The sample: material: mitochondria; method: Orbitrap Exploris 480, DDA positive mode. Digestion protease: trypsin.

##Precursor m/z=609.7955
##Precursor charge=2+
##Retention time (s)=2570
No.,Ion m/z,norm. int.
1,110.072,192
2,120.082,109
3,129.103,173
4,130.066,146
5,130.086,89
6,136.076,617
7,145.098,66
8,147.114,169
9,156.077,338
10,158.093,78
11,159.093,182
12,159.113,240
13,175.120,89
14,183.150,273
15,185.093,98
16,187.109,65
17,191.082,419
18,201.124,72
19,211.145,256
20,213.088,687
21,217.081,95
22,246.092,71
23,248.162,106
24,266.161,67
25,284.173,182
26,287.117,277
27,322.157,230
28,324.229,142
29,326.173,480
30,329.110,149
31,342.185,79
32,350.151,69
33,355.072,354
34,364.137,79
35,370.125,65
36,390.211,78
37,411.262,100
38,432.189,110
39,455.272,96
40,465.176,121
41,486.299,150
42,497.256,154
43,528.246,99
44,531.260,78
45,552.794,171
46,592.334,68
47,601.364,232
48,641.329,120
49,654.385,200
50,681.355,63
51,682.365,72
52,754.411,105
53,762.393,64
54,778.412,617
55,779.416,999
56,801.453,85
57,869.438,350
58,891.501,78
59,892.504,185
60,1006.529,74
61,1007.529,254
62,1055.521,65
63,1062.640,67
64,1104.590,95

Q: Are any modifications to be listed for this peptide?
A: No, none.

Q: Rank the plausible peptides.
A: YWDIIDEHK
Probability correct: 0.99

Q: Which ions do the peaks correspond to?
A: 110.072 imm H, 129.103 y1-H2O, 130.086 y1-NH3, 136.076 imm Y, 147.114 y1, 159.093 imm W, 266.161 y2-H2O, 284.173 y2, 322.157 a2, 350.151 b2, 465.176 b3, 528.246 y4, 641.329 y5, 754.411 y6, 869.438 y7, 1055.521 y8

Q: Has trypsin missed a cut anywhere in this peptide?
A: No missed cleavages.

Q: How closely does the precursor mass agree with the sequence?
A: The calculated m/z is 609.7931, so the error is +3.9 ppm.

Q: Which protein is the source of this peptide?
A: Acetyl-coenzyme A synthetase 1 (ACS1, Q01574), residues 398 to 406.